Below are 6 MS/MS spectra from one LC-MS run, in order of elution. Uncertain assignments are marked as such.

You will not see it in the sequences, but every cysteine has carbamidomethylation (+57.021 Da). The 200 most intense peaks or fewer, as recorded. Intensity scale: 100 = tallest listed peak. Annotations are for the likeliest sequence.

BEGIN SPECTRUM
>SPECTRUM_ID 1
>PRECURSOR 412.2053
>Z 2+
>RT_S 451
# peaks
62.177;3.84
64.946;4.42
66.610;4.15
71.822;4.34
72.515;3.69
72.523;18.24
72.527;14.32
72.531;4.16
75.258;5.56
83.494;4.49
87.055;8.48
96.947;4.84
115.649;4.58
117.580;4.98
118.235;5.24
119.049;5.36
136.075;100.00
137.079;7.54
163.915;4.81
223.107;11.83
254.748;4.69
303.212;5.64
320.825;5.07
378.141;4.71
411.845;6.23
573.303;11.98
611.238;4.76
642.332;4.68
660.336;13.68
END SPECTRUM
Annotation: 573.303 -> y5, 660.336 -> y6, 642.332 -> y6-H2O, 223.107 -> a2, 87.055 -> N immonium, 136.075 -> Y immonium, 137.079 -> Y immonium 13C
Best match: YSNGNLR (90%)
Modified residues: none; Formula: C34H54N12O12; Organism: Nitrospira moscoviensis; Stretches of unproven order: N3-R7

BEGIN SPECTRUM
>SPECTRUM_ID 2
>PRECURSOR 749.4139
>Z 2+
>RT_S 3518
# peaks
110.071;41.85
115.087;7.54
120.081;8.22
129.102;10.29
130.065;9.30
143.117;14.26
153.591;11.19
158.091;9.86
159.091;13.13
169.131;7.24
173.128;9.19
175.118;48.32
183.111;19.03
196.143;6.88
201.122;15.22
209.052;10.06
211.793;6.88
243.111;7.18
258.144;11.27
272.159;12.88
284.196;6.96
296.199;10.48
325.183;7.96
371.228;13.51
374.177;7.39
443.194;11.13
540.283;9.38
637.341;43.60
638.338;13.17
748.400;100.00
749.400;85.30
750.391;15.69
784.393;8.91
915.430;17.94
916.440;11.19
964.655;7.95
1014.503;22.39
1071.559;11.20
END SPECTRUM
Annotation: 540.283 -> y5, 637.341 -> y6, 784.393 -> y7, 1014.503 -> y9, 201.122 -> b2, 371.228 -> b4, 129.102 -> y1-H2O, 258.144 -> y2-NH3, 183.111 -> b2-H2O, 296.199 -> b3-H2O, 173.128 -> a2, 272.159 -> internal TLG, 284.196 -> internal LGI, 110.071 -> H immonium, 120.081 -> F immonium, 638.338 -> y6 13C
Best match: VTLGIVMFPHGAQK (90%)
Modified residues: none; Formula: C69H112N18O17S; Organism: Nitrospira moscoviensis; Stretches of unproven order: V1-T2, L3-G4, V6-M7, H10-K14

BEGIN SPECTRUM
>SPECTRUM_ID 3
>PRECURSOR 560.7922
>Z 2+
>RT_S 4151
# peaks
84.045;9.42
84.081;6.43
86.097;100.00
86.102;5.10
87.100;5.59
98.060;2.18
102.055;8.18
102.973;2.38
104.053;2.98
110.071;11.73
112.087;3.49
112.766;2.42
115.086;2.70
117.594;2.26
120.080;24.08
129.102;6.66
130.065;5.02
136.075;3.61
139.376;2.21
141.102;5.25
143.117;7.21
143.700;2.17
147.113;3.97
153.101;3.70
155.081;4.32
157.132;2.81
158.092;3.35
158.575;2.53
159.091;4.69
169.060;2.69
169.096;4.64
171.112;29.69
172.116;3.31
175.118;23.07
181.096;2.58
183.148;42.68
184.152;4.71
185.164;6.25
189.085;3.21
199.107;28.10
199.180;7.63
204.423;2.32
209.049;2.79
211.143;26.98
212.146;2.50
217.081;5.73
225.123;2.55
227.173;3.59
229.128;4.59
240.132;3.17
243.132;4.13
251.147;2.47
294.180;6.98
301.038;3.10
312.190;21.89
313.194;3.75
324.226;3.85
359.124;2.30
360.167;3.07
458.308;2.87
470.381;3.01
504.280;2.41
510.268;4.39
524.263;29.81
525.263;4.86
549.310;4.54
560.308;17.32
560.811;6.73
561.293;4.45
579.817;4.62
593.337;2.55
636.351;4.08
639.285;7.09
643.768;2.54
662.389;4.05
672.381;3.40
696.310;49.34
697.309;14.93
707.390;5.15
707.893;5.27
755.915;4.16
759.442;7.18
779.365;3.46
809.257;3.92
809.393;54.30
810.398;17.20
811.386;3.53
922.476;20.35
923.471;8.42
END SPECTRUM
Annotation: 175.118 -> y1, 524.263 -> y4, 639.285 -> y5, 696.310 -> y6, 809.393 -> y7, 922.476 -> y8, 510.268 -> y9++, 199.107 -> b2, 312.190 -> b3, 158.092 -> y1-NH3, 229.128 -> y2-NH3, 360.167 -> y3-NH3, 181.096 -> b2-H2O, 294.180 -> b3-H2O, 171.112 -> a2, 183.148 -> internal PL-CO, 199.180 -> internal LL-CO, 211.143 -> internal PL, 227.173 -> internal LL, 324.226 -> internal PLL, 86.097 -> L/I immonium, 104.053 -> M immonium, 112.087 -> R-NH3 immonium, 120.080 -> F immonium, 87.100 -> L/I immonium 13C, 172.116 -> a2 13C, 184.152 -> internal PL-CO 13C, 212.146 -> internal PL 13C, 313.194 -> b3 13C, 525.263 -> y4 13C, 697.309 -> y6 13C, 810.398 -> y7 13C, 923.471 -> y8 13C
Best match: TPLLGDFMAR (99%)
Modified residues: none; Formula: C50H81N13O14S; Organism: Nitrospira moscoviensis; Stretches of unproven order: F7-A9

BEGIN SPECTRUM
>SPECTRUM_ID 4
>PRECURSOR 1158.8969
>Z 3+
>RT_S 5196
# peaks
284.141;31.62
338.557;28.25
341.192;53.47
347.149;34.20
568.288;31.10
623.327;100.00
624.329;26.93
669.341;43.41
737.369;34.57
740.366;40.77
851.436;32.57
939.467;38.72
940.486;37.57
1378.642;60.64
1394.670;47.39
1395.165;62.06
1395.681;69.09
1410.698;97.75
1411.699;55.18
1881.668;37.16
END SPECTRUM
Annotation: 341.192 -> y3, 623.327 -> y6, 737.369 -> y7, 939.467 -> y9, 1410.698 -> y13, 1394.670 -> y27++, 568.288 -> b6-H2O, 669.341 -> b7-H2O, 284.141 -> internal PW, 624.329 -> y6 13C, 1395.165 -> y27++ 13C, 1411.699 -> y13 13C
Best match: AGVWTATPWSGAGLAVHTGEDPFNITTNPNAHGK (60%) / none of these (40%)

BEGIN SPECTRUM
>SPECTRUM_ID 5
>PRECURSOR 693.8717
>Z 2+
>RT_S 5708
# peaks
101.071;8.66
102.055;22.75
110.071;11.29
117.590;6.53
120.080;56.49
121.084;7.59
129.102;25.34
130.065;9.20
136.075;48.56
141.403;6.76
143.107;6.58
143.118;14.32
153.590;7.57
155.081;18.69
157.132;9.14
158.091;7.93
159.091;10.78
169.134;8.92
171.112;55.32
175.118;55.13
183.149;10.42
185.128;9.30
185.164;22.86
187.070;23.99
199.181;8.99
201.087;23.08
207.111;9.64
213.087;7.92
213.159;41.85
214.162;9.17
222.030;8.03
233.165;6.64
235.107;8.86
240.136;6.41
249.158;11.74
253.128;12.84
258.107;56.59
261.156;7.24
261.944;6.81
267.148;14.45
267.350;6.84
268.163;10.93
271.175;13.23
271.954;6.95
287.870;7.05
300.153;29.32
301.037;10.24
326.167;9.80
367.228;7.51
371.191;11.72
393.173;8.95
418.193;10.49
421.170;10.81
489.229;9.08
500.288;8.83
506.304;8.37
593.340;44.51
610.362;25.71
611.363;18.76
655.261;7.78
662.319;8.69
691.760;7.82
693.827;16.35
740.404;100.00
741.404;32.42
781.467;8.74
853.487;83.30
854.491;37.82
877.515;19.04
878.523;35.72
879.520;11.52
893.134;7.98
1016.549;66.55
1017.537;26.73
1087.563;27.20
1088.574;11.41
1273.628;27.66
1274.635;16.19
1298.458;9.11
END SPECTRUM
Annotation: 175.118 -> y1, 506.304 -> y4, 593.340 -> y5, 740.404 -> y6, 853.487 -> y7, 1016.549 -> y8, 171.112 -> b2, 300.153 -> b3, 371.191 -> b4, 158.091 -> y1-NH3, 271.175 -> y2-NH3, 143.118 -> a2, 187.070 -> internal GE, 201.087 -> internal EA, 207.111 -> internal AY-CO, 233.165 -> internal IF-CO, 235.107 -> internal AY, 258.107 -> internal GEA, 261.156 -> internal IF, 421.170 -> internal GEAY, 102.055 -> E immonium, 120.080 -> F immonium, 136.075 -> Y immonium, 121.084 -> F immonium 13C, 741.404 -> y6 13C, 854.491 -> y7 13C
Best match: IGEAYIFSAFIR (99%)
Modified residues: none; Formula: C67H99N15O17; Organism: Nitrospira moscoviensis; Stretches of unproven order: I1-G2, A9-I11

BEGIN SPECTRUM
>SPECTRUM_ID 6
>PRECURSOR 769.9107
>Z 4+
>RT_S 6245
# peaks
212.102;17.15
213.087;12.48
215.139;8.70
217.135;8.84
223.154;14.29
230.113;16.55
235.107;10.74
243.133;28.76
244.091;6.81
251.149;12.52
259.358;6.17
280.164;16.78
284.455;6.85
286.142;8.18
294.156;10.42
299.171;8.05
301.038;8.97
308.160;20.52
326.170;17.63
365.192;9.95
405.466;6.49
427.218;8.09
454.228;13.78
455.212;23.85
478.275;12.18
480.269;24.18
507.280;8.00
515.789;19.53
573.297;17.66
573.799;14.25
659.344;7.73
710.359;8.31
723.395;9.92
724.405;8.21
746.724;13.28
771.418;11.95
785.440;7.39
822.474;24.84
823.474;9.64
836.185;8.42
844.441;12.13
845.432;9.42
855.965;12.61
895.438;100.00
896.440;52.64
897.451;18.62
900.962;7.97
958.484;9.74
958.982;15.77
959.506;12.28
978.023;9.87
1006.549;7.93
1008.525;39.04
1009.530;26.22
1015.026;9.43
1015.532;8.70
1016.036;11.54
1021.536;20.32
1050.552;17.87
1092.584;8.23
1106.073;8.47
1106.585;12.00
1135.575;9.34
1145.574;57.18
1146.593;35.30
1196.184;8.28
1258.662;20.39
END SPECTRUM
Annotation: 710.359 -> y6, 895.438 -> y8, 1008.525 -> y9, 1145.574 -> y10, 573.297 -> y10++, 1258.662 -> y11, 958.484 -> y18++, 1015.026 -> y19++, 1050.552 -> y20++, 230.113 -> b2, 212.102 -> b2-H2O, 213.087 -> b2-NH3, 326.170 -> b3-NH3, 454.228 -> b4-H2O, 455.212 -> b4-NH3, 723.395 -> b7-H2O, 822.474 -> b8-H2O, 480.269 -> b9-H2O++, 515.789 -> b10-H2O++, 844.441 -> b17-H2O++, 900.962 -> b18-H2O++, 215.139 -> internal TL, 223.154 -> internal IH-CO, 235.107 -> internal AY, 243.133 -> internal LE, 244.091 -> internal GEG, 251.149 -> internal IH, 294.156 -> internal GVH, 299.171 -> internal IGQ, 365.192 -> internal GVHA, 573.799 -> y10++ 13C, 823.474 -> b8-H2O 13C, 896.440 -> y8 13C, 897.451 -> y8 13C2, 958.982 -> y18++ 13C, 1009.530 -> y9 13C, 1015.532 -> y19++ 13C, 1016.036 -> y19++ 13C2
Best match: QTLEVLGVHAIGEGATELIHIGQAVMAYR (90%)
Modified residues: none; Formula: C136H222N38O41S; Organism: Nitrospira moscoviensis; Stretches of unproven order: Q1-T2, L3-H9, G12-L18, G22-Q23, A24-R29

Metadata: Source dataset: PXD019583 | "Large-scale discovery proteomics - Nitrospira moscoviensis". Derived from Nitrospira moscoviensis. Recorded for this sample: run type: fraction series; strain: M-1; genome: NZ_CP011801.1; material: cells; medium: NOB mineral salts medium with nitrite; setting: membrane bioreactor, steady state; extract: soluble protein fraction, high pH reversed-phase fractionated; fraction: high pH fraction 8. Proteolysis was carried out with trypsin. For these measurements the instrument was Q Exactive.